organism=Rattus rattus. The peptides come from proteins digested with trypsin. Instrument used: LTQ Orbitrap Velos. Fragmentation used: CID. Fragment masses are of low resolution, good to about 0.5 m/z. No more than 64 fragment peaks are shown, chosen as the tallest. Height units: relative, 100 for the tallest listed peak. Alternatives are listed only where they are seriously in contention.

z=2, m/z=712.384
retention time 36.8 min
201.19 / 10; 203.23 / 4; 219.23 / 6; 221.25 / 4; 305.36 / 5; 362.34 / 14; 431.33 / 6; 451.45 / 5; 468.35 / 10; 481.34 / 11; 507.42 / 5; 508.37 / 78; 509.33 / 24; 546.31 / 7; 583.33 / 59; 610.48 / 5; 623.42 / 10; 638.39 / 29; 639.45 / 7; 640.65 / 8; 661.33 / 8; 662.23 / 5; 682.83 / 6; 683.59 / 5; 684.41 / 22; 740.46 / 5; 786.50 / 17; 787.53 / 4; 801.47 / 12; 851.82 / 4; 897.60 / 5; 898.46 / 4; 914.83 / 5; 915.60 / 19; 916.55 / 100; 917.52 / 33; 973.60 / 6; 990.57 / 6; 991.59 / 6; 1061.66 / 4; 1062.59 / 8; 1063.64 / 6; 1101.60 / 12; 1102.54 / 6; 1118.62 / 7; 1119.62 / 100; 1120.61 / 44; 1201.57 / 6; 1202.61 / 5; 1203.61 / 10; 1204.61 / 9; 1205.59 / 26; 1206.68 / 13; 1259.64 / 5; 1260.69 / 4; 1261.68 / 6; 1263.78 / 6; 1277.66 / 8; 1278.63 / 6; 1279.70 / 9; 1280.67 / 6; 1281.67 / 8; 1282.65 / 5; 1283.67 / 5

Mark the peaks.
y1 +K[+304.2054]: 451.45
y2 +G: 508.37
y3 +D: 623.42
y4 +Y: 786.50
y5 +E: 915.60
y6 +F: 1062.59
b1 +[+304.2054]-G: 362.34
b2 +F: 509.33
b3 +E: 638.39
b4 +Y: 801.47
b5 +D: 916.55
b6 +G: 973.60
y5-H2O: 897.60
a2: 481.34
a3: 610.48
b3 iso1: 639.45
y4 iso1: 787.53
b5 iso1: 917.52
y6 iso1: 1063.64

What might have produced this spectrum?
[+304.2054]-GFEYDGK[+304.2054]
Conf.: 99%

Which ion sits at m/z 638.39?
The ion b3 gives the peak at m/z 638.39; it corresponds to the first 3 residues (GFE), charge 1+.

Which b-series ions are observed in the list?
b1, b2, b3, b4, b5 and b6.